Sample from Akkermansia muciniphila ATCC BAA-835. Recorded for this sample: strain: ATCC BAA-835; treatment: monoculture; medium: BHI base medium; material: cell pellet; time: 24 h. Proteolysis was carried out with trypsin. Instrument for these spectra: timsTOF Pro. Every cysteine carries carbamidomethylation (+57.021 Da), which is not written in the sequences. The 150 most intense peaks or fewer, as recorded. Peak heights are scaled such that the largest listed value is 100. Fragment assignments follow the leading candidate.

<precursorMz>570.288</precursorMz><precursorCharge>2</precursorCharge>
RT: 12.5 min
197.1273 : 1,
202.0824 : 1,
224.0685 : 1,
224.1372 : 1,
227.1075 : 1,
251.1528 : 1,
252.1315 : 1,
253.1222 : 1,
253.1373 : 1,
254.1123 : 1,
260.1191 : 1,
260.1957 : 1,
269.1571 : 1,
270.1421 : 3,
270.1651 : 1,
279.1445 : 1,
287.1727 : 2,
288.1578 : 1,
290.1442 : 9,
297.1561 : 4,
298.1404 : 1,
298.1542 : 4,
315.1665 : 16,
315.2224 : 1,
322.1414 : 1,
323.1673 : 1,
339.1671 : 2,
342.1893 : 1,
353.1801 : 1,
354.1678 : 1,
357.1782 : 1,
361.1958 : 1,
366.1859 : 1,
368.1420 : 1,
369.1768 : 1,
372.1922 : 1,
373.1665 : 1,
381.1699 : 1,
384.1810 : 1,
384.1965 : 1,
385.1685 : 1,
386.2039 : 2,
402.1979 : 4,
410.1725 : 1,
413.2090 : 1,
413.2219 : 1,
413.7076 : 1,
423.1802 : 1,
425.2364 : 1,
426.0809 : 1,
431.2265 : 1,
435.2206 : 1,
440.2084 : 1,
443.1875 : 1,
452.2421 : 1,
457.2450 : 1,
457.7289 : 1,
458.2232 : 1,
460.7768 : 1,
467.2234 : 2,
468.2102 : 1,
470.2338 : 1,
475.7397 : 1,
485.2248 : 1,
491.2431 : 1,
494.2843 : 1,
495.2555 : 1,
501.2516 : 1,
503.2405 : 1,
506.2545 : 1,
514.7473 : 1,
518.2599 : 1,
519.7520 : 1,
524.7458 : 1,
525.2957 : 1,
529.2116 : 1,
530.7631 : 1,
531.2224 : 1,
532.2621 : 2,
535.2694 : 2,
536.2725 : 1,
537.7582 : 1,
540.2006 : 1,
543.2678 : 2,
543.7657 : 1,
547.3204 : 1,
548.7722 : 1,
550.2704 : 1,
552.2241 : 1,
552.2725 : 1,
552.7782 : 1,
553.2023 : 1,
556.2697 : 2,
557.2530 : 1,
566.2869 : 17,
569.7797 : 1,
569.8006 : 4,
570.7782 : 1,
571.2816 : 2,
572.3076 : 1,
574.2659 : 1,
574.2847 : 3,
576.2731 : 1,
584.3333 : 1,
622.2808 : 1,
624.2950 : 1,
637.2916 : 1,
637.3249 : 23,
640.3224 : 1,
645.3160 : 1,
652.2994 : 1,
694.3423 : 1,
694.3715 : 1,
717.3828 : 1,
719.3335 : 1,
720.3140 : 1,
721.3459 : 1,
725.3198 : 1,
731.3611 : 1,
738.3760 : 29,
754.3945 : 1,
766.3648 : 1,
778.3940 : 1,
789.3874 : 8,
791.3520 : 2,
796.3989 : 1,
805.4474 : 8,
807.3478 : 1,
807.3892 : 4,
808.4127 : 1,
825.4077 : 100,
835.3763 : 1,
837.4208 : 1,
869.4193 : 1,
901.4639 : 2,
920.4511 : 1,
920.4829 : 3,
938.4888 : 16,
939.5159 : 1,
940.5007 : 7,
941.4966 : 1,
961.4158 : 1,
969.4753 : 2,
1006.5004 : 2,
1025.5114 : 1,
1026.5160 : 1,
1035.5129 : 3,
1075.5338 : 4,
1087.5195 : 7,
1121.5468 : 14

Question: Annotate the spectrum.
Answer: 290.1442 is y2, 566.2869 is y4, 637.3249 is y5, 738.3760 is y6, 825.4077 is y7, 413.2090 is y7^2, 938.4888 is y8, 1025.5114 is y9, 202.0824 is b2, 315.1665 is b3, 402.1979 is b4, 503.2405 is b5, 574.2847 is b6, 386.2039 is y3-17, 721.3459 is y6-17, 807.3892 is y7-18, 920.4829 is y8-18, 297.1561 is b3-18, 298.1404 is b3-17, 384.1810 is b4-18, 385.1685 is b4-17, 485.2248 is b5-18, 556.2697 is b6-18, 557.2530 is b6-17, 719.3335 is b7-18, 720.3140 is b7-17, 287.1727 is a3, 413.7076 is y7^2+i, 1026.5160 is y9+i

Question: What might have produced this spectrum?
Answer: NSISTAYIDR (prob. 99%)

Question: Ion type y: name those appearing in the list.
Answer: y2, y4, y5, y6, y7, y8 and y9.